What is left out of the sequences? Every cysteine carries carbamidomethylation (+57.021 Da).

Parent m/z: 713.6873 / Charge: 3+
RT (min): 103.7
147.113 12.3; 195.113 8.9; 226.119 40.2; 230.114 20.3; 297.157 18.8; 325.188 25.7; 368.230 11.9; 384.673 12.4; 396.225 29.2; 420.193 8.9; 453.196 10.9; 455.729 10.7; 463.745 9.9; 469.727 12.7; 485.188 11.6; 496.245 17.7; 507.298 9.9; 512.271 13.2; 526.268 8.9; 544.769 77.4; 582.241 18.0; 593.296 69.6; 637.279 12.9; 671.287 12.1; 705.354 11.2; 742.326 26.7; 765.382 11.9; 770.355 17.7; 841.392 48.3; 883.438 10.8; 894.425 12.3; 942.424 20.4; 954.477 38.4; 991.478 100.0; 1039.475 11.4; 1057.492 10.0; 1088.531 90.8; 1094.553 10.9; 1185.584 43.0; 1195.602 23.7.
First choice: PPEEPFASVPFISHSGSPEK, 30%
Ions assigned:
147.11,y_1
195.11,b_2
453.20,b_4
544.77,y_10 2+
593.30,y_11 2+
1088.53,y_10
1185.58,y_11

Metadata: Digest: trypsin. The spectra come from Q Exactive HF, and fragmentation was by HCD.